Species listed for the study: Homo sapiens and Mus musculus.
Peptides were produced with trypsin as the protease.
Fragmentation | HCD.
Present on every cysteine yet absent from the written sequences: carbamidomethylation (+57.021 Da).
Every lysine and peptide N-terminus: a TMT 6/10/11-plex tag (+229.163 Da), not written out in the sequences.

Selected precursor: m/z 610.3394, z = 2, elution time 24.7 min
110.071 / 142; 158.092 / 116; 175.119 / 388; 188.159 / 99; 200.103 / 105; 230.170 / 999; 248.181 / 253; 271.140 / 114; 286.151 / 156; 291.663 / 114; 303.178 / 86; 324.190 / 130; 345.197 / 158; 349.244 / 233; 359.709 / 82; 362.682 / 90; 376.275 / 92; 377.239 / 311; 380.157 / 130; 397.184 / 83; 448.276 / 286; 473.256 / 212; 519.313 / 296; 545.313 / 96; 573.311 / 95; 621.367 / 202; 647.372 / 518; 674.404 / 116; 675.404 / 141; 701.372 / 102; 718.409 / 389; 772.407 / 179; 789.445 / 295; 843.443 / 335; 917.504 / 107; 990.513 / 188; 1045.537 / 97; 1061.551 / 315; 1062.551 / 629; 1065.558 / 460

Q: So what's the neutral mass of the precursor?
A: First m/z − 1.00728, then × 2: 1218.664 Da.

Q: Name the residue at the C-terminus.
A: Arginine, i.e. R.

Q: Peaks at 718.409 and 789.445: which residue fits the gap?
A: gap=71.036; residue=alanine (A); residue mass=71.037

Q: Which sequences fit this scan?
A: FAAQAAQQR 99%

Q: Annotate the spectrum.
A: y1-NH3+ = 158.092 | y1+ = 175.119 | int AQ = 200.103 | intact tag = 230.170 | int AAQ = 271.140 | y2-NH3+ = 286.151 | y2+ = 303.178 | a1+ = 349.244 | b1+ = 377.239 | b2+ = 448.276 | b3+ = 519.313 | y5+ = 573.311 | b4+ = 647.372 | y6+ = 701.372 | b5+ = 718.409 | y7+ = 772.407 | b6+ = 789.445 | y8+ = 843.443 | b7+ = 917.504

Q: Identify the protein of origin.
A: Copine-1 (Cpne1, Q8C166, Mus musculus), residues 400 to 408.

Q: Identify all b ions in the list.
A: b1, b2, b3, b4, b5, b6 and b7.

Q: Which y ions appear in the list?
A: y1, y2, y5, y6, y7 and y8.

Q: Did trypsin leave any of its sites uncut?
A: There are none.